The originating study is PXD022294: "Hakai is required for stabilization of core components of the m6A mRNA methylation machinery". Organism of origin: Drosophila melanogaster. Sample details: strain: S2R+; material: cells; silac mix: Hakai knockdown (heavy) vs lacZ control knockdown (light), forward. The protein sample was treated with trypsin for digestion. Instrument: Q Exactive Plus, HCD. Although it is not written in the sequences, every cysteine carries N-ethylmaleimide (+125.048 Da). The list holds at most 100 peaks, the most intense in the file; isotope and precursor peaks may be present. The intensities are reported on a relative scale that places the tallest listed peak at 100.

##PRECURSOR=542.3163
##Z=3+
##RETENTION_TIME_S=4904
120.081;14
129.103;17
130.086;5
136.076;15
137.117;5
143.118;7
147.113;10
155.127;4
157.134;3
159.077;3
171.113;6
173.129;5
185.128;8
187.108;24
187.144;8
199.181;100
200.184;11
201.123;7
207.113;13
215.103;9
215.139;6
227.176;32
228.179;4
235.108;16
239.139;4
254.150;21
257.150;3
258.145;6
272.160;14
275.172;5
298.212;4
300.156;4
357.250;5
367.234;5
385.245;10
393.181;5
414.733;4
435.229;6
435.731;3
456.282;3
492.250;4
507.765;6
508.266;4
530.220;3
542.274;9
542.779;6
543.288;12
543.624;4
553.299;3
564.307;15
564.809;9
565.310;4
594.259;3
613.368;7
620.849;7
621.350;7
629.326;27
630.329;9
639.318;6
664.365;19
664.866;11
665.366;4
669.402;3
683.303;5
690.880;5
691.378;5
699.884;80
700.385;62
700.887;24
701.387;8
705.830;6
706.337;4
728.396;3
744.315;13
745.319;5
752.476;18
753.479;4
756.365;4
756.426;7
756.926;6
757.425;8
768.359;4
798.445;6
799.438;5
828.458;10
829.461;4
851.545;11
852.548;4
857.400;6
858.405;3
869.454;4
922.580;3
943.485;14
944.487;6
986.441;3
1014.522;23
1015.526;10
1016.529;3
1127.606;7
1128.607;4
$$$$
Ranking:
- LIASLLAN[Deamidated]AKPQEQK [very strong]
Modified residues: deamidation on N8
Molecular formula: C72H125N19O23
Error: +4.6 ppm
Explained intensity: 68%
Bond coverage: 12 of 14
Organism: Drosophila melanogaster
Residues the ladder does not order: P11-E13
Fragment annotation: 129.10 [y1-H2O], 130.09 [y1-NH3], 147.11 [y1], 157.13 [IA-CO internal], 159.08 [AS internal], 173.13 [SL-CO internal], 185.13 [IA internal], 199.18 [a2], 200.18 [a2 isotope], 201.12 [SL internal], 227.18 [b2], 228.18 [b2 isotope], 254.15 [IAS-H2O internal], 258.15 [y2-NH3], 272.16 [IAS internal], 275.17 [y2], 298.21 [b3], 300.16 [LAN[Deamidated] internal], 357.25 [a4], 367.23 [b4-H2O], 385.25 [b4], 414.73 [y7++], 507.77 [y9++], 508.27 [y9++ isotope], 564.31 [y10++], 564.81 [y10++ isotope], 565.31 [y10++ 2nd isotope], 620.85 [y11++], 621.35 [y11++ isotope], 629.33 [y5], 630.33 [y5 isotope], 664.37 [y12++], 664.87 [y12++ isotope], 665.37 [y12++ 2nd isotope], 690.88 [y13-H2O++], 691.38 [y13-H2O++ isotope], 699.88 [y13++], 700.39 [y13++ isotope], 700.89 [y13++ 2nd isotope], 701.39 [y13++ 3rd isotope], 756.43 [y14++], 756.93 [y14++ isotope], 757.43 [y6], 828.46 [y7], 829.46 [y7 isotope], 943.49 [y8], 944.49 [y8 isotope], 1014.52 [y9], 1015.53 [y9 isotope], 1016.53 [y9 2nd isotope], 1127.61 [y10], 1128.61 [y10 isotope]